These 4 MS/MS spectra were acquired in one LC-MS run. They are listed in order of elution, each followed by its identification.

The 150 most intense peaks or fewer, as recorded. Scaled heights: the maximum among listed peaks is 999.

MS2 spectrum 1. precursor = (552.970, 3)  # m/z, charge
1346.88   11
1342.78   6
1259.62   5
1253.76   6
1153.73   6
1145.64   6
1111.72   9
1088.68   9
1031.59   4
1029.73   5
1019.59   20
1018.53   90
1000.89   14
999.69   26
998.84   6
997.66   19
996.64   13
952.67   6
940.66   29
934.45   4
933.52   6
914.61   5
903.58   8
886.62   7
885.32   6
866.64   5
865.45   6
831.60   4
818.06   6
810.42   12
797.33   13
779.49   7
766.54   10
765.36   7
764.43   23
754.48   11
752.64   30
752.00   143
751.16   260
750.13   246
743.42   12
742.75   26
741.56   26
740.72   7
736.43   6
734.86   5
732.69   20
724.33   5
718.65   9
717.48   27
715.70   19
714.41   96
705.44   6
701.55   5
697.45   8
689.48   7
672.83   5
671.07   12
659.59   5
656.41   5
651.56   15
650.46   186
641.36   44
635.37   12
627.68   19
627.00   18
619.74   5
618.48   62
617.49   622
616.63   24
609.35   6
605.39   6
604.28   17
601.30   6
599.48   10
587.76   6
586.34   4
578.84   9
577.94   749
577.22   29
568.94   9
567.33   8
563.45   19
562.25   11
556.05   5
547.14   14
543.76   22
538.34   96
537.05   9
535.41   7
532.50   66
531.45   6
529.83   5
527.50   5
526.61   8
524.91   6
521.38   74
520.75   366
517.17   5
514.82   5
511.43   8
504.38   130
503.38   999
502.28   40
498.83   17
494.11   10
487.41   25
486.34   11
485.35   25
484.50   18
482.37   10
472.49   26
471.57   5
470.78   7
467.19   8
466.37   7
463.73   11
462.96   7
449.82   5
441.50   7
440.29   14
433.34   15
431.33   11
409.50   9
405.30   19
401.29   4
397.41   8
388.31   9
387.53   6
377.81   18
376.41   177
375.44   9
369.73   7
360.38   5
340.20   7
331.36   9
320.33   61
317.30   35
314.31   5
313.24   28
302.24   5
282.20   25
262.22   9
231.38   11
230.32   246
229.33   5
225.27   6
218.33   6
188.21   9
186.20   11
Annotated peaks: 317.30 -> b1, 376.41 -> y1, 485.35 -> b3-H2O, 487.41 -> y2-NH3, 503.38 -> b3, 504.38 -> y2, 520.75 -> b7^2, 577.94 -> y7^2, 617.49 -> y3, 618.48 -> y3 M+1, 641.36 -> b9^2, 717.48 -> b5, 718.65 -> b5 M+1, 940.66 -> y5
Proposed peptides: {"[TMT6plex]-SADTLWDIQK[TMT6plex] with a sodium ion in place of a proton (+21.982 Da); the site is not settled": "90%"}
Neutral mass: 1655.888 Da

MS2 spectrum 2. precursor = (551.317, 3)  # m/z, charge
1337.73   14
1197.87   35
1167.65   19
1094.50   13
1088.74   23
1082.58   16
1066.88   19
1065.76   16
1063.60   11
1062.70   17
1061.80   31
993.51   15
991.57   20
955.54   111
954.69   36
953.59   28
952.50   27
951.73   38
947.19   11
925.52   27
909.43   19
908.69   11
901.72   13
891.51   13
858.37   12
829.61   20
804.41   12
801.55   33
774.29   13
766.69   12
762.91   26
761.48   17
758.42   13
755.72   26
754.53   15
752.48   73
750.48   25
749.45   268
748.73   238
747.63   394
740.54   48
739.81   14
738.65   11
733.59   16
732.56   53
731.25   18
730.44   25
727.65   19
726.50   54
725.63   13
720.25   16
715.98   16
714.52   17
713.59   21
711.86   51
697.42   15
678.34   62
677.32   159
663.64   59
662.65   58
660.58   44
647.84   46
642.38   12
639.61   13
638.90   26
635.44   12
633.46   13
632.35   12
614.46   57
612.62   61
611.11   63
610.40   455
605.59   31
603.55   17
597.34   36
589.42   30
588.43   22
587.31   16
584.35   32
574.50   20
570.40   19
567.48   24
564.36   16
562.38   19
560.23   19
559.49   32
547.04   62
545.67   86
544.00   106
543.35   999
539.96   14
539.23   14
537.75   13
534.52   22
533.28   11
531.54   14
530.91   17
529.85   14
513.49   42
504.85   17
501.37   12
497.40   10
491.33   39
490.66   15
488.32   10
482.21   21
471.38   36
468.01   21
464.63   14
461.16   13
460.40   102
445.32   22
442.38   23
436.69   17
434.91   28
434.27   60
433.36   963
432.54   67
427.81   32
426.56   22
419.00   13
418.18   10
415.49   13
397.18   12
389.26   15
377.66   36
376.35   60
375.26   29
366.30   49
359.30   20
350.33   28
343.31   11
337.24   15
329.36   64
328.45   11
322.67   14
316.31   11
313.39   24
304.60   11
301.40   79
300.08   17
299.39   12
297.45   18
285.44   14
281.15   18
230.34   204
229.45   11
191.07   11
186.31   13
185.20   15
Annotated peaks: 301.40 -> a1, 329.36 -> b1, 376.35 -> y1, 433.36 -> y2, 434.27 -> y2 M+1, 434.91 -> y6^2, 543.35 -> b3, 545.67 -> prec-H2O^3, 610.40 -> b10^2, 614.46 -> b4, 638.90 -> b11^2, 662.65 -> y11^2, 925.52 -> y7
Proposed peptides: {"[TMT6plex]-VVDALGNAIDGK[TMT6plex] with a sodium ion in place of a proton (+21.982 Da); the site is not settled": "90%"}
Neutral mass: 1650.929 Da

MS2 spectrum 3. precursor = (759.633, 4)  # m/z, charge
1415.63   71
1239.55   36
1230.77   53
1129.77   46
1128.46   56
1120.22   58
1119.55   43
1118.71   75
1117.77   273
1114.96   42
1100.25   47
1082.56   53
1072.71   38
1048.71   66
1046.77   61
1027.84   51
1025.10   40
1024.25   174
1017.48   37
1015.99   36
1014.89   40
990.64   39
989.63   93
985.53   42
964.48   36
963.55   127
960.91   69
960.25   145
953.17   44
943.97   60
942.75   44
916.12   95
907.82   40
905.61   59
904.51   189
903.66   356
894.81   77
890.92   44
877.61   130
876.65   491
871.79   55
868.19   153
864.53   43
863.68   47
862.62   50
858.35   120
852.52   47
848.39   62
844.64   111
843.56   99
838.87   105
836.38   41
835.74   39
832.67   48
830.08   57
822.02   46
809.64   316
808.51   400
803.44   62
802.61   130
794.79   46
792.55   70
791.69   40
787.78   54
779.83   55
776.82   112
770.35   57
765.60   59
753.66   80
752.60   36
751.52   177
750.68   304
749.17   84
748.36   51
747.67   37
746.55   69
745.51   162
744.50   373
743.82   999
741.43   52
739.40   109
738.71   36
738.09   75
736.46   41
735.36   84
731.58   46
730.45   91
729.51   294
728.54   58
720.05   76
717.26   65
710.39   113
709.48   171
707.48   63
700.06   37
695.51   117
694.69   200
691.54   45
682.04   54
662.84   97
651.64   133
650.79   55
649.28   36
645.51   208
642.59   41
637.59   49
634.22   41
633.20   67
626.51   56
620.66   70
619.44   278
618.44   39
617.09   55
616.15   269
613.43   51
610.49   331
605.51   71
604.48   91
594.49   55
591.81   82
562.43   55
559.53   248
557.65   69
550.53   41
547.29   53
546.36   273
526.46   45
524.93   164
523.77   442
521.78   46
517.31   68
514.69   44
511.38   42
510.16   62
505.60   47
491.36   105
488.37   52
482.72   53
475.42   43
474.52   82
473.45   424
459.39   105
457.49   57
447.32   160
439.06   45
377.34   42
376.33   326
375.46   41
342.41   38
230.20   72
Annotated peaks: 376.33 -> y1, 377.34 -> y1 M+1, 559.53 -> b9^2, 610.49 -> y3, 616.15 -> b10^2, 651.64 -> b11^2, 694.69 -> y11^2, 709.48 -> y4, 729.51 -> b5, 730.45 -> b5 M+1, 802.61 -> y13^2, 808.51 -> y5, 868.19 -> y14^2, 876.65 -> b6, 877.61 -> b6 M+1, 903.66 -> y15^2, 960.25 -> y16^2, 989.63 -> b7, 990.64 -> b7 M+1, 1024.25 -> y18^2, 1046.77 -> b8, 1117.77 -> b9, 1118.71 -> b9 M+1, 1230.77 -> b10
Proposed peptides: {"[TMT6plex]-LISGEFIGALAMSEPNAGSDVVSM[Oxidation]K[TMT6plex] and a calcium ion in place of two protons (+37.947 Da), position not fixed by the fragments": "90%"}
Neutral mass: 3034.503 Da

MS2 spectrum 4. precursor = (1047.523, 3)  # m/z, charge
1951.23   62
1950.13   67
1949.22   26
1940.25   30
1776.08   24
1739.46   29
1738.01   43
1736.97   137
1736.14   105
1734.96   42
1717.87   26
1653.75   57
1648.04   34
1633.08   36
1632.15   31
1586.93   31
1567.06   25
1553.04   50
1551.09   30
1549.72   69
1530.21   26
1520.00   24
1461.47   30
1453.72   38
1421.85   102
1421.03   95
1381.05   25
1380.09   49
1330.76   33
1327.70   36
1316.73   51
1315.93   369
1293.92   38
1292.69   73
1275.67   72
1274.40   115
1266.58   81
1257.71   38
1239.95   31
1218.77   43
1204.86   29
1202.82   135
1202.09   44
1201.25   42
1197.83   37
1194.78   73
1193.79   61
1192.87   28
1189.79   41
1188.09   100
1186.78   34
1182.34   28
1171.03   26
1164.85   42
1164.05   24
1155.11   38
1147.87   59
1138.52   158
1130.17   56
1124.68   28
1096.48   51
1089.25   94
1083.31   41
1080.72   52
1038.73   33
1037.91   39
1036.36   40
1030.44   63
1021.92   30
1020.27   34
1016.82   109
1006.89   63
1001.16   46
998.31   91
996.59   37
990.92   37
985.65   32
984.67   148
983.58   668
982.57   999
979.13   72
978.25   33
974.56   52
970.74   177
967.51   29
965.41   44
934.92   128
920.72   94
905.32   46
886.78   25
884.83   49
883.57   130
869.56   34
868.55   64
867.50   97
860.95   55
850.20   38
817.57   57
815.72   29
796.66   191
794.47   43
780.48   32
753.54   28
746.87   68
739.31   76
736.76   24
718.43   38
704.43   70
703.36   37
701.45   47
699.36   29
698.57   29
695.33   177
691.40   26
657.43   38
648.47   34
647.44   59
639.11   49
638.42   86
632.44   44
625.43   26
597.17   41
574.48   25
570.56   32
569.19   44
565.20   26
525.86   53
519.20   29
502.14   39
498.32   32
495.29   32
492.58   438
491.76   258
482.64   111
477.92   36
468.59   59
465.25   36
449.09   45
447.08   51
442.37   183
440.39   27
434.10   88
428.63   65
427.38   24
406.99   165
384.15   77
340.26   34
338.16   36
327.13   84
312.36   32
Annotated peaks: 384.15 -> y3, 406.99 -> b5^2, 440.39 -> a2, 442.37 -> b6^2, 491.76 -> b7^2, 739.31 -> y6, 796.66 -> b13^2, 867.50 -> y7, 868.55 -> y7 M+1, 883.57 -> b6, 934.92 -> b15^2, 982.57 -> b7, 983.58 -> b7 M+1, 1186.78 -> y10, 1421.03 -> y12, 1421.85 -> y12 M+1, 1549.72 -> y13, 1734.96 -> y15
Proposed peptides: {"[TMT6plex]-THTQDAVPLTLGQEFSGYVQQVQYAM": "99%"}
Modified residues: a TMT 6/10/11-plex tag on the N-terminus
Neutral mass: 3139.547 Da
Specificity: one end was not made by the enzyme
Order not shown by the fragments: T1-D5, P8-L11, G12-Q13, G17-V19, Q21-Q23, Y24-M26

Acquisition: The sample analysed here came from Mus musculus. Cross-sectional aging study of hearts from genetically diverse Diversity Outbred mice at 6, 12 and 18 months of age, combining transcriptome and TMT proteome data to find age-related changes and genetic loci modulating them. Ten mice of mixed age and sex were labelled per TMT 10-plex batch, and each batch was fractionated. Whole hearts lysed in SDS buffer, reduced/alkylated, methanol/chloroform precipitated, Lys-C/trypsin digested, TMT 10-plex labelled, basic reversed-phase fractionated into 24 fractions, LC-MS/MS on Orbitrap Fusion. Sample details: strain: Diversity Outbred; material: heart; mixed in run: 10 mice of ages 6, 12 and 18 months, both sexes. Proteolysis was carried out with trypsin. The measurements used Orbitrap Fusion as the mass spectrometer and CID for fragmentation. Expect fragment mass errors of up to 0.5 m/z.